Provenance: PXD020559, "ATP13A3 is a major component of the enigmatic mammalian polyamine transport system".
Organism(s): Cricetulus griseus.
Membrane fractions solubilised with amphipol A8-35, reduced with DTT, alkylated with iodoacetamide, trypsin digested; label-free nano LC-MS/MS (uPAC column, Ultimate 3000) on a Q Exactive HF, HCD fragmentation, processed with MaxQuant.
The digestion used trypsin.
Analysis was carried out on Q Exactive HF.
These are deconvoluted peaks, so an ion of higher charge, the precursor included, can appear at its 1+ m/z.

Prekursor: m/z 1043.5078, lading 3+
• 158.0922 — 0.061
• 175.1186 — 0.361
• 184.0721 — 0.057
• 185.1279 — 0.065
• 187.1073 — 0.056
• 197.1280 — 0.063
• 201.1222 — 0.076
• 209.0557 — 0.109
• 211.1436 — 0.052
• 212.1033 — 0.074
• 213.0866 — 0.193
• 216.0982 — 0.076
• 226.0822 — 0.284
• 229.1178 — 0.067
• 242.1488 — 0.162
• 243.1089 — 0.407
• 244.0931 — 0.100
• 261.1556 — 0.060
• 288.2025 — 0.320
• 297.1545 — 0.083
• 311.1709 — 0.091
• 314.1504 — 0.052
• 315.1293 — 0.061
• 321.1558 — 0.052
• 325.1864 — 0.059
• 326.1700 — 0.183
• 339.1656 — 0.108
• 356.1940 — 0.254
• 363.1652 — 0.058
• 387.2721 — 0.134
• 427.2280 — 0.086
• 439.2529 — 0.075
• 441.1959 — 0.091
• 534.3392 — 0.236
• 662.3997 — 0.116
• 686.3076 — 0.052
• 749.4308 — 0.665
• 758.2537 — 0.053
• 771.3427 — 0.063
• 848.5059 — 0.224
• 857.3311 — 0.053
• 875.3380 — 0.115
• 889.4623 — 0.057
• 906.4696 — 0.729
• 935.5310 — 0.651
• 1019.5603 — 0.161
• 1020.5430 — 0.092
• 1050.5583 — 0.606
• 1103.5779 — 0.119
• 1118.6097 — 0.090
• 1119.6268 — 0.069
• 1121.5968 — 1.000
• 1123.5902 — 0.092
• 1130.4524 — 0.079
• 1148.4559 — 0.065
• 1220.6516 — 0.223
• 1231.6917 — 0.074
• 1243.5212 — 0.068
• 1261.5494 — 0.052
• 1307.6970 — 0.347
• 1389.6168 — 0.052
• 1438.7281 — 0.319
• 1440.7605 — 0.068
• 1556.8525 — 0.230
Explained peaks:
* 158.0922 = y1-NH3+
* 175.1186 = y1+
* 187.1073 = internal-VS
* 201.1222 = internal-SI
* 216.0982 = internal-SQ
* 229.1178 = internal-EV
* 242.1488 = internal-LQ
* 244.0931 = internal-QD
* 288.2025 = y2+
* 363.1652 = internal-SQF
* 387.2721 = y3+
* 534.3392 = y4+
* 662.3997 = y5+
* 749.4308 = y6+
* 758.2537 = b8-H2O+
* 848.5059 = y7+
* 857.3311 = b9-H2O+
* 875.3380 = b9+
* 935.5310 = y8+
* 1050.5583 = y9+
* 1103.5779 = y10-H2O+
* 1121.5968 = y10+
* 1130.4524 = b12-H2O+
* 1220.6516 = y11+
* 1261.5494 = b13+
* 1307.6970 = y12+
* 1389.6168 = b14+
* 1438.7281 = y13+
Peptide: GSSGQDDEVSSVLQTSIMSVADSVSQFVLR
Estimated confidence: firm
Modifications: none | Monoisotopic mass: 3127.4979 Da | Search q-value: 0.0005 | Measured neutral mass: 3127.502 Da | Residues the ladder does not order: G1-V9, S10-L13, T15-I17